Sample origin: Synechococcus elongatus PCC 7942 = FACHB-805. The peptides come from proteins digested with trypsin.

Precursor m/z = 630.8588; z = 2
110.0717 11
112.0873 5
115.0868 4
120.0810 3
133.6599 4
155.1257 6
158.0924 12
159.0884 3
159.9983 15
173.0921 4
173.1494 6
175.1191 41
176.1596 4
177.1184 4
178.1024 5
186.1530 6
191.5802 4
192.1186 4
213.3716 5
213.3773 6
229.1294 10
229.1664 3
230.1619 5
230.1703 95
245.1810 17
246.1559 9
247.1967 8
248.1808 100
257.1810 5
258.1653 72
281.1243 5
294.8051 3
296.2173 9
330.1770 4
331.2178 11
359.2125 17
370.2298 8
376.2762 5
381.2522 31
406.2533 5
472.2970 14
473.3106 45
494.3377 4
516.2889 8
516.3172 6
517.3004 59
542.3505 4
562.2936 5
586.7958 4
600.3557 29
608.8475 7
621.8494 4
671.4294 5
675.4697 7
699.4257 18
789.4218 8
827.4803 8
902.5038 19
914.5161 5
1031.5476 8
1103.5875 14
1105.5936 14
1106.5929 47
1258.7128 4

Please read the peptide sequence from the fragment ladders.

With m/z 630.8588 and charge 2+, the precursor has a neutral mass of 1259.703 Da.

y ions in order from the C-terminus, measured from water plus a proton (19.018):
y1 175.1191: +156.1013 = R
y2 246.1559: +71.0368 = A
y ion 562.2936: +316.1377 = a gap consistent with C(+57.02) + R
y ion 789.4218: +227.1282 = a gap consistent with A + R, or L/I + N, or Q + V
y ion 902.5038: +113.0820 = L/I
From the final y ion to the full peptide (MH+): 358.21 = E with the terminal +229.16

Starting from a proton (1.007), the b series reads from the N-terminus:
b1 359.2125: +358.2052 = E with the terminal +229.16
b2 472.2970: +113.0845 = L/I
b3 600.3557: +128.0587 = Q
b4 699.4257: +99.0700 = V
b5 827.4803: +128.0546 = Q
b6 914.5161: +87.0358 = S
Remaining mass between the last b ion and MH+ - H2O: 328.18 = a gap that this step does not resolve

From b 914.5161, y 246.1559 and the neutral mass: 101.05 = T

Peptide match [TMT6plex]-ELQVQSTAR; calc. mass 1259.704 Da. The masses do not tell L from I, so that choice is not read from the ladders.

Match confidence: secure
Assigned peaks:
- y1, 175.1191
- y2, 246.1559
- y5, 562.2936
- y7, 789.4218
- y8, 902.5038
- b1, 359.2125
- b2, 472.2970
- b3, 600.3557
- b4, 699.4257
- b5, 827.4803
- b6, 914.5161
- y1-NH3, 158.0924
- y2-NH3, 229.1294
- y3-NH3, 330.1770
- a1, 331.2178
- a4, 671.4294
- parent-H2O^2+, 621.8494
- immonium R-NH3, 112.0873
- intact tag, 230.1703